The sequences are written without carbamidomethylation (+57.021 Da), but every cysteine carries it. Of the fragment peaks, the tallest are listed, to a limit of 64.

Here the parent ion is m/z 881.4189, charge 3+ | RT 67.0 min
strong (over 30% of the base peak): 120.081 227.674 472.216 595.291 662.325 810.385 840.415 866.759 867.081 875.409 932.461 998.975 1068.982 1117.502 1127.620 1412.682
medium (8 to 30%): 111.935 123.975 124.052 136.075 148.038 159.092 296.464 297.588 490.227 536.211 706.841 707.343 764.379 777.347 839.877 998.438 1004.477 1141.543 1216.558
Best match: WGEYVGSPSAPVPVVCFSQPHGER, 90%
Molecular formula: C119H172N32O35S
Monoisotopic mass: 2641.2384 Da
Matched intensity: 45%
Order taken from the database: W1-Y4, G6-S7, P8-S9, A10-V12, P13-V14, C16-F17, S18-Q19, P20-H21, G22-R24
Interpreted peaks: y12 (1412.682), precursor-H2O^3+ (875.409), y17^2+ (932.461), imm(F) (120.081), y9 (1117.502), y5 (595.291), y15^2+ (840.415), y7 (810.385), y10 (1216.558), y12^2+ isotope (707.343), b21^2+ (1141.543), y19^2+ (1004.477), imm(W) (159.092), y12^2+ (706.841), imm(Y) (136.075), b4 (536.211)

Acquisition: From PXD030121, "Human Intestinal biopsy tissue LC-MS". Species: Homo sapiens. Experimental condition: material: colon biopsy tissue; clinical group: severe ulcerative colitis; treatment: none (no infliximab history). Enzyme used for proteolysis: trypsin. Instrument used: Orbitrap Exploris 480. Fragmentation used: HCD.